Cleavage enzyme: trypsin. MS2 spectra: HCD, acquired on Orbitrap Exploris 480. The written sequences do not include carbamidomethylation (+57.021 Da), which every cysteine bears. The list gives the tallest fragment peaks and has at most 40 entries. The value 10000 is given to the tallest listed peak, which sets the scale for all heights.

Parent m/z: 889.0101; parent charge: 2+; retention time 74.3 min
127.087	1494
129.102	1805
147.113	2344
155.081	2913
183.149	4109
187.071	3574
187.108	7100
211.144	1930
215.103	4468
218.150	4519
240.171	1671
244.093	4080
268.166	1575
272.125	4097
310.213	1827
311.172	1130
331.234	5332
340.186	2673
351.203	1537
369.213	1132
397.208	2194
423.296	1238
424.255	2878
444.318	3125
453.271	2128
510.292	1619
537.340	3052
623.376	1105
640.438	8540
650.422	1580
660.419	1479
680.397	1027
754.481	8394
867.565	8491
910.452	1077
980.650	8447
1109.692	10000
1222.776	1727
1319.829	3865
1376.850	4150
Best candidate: DVGEGPLELINPVIIAK (confidence 0.50) or DVGEGPIELINPVIIAK (confidence 0.50)
These differ only by I and L, which have the same mass.
Peaks accounted for (first sequence): 147.113 is y1; 218.150 is y2; 331.234 is y3; 444.318 is y4; 640.438 is y6; 754.481 is y7; 867.565 is y8; 980.650 is y9; 1109.692 is y10; 1222.776 is y11; 1319.829 is y12; 660.419 is y12^2+; 1376.850 is y13; 215.103 is b2; 272.125 is b3; 910.452 is b9; 129.102 is y1-18; 187.108 is a2; 127.087 is int GP-28; 155.081 is int GP; 183.149 is int PL-28; 187.071 is int GE; 211.144 is int PL; 244.093 is int GEG; 268.166 is int GPL; 310.213 is int PVI; 311.172 is int NPV; 340.186 is int PLE; 397.208 is int EGPL; 423.296 is int PVII; 424.255 is int INPV; 453.271 is int PLEL; 680.397 is int PLELIN